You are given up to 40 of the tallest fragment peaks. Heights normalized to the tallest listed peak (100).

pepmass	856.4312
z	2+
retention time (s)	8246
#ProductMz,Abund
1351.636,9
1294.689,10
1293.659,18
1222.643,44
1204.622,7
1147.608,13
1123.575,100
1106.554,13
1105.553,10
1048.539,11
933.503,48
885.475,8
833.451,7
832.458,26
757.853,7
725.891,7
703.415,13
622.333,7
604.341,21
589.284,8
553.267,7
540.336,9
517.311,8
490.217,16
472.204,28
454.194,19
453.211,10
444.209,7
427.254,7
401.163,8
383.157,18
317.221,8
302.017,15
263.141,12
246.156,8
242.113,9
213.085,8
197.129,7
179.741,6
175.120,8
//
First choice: ETSTAVW[Trp->Kynurenin]TEVSATVAR
Assignment confidence: 90%
PTMs: oxidation to kynurenine on W7 | Elemental formula: C72H118N20O28 | Explained intensity: 62% | From protein: Titin (TTN, Q8WZ42) | Organism: Homo sapiens
Peak labels:
175.12 y1
213.09 b2-H2O
246.16 y2
401.16 b4-H2O
472.20 b5-H2O
490.22 b5
517.31 y5
589.28 b6
604.34 y6
703.42 y7
832.46 y8
933.50 y9
1105.55 y10-H2O
1106.55 y10-NH3
1123.58 y10
1204.62 y11-H2O
1222.64 y11

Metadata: Species: Homo sapiens. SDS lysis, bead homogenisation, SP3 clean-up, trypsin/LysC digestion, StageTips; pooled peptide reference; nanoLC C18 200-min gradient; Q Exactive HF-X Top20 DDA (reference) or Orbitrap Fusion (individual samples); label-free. Conditions of this sample: run type: pooled QC; method: Q Exactive HF-X, label-free data-dependent acquisition, unfractionated. Proteins were digested with trypsin. Fragmentation | HCD.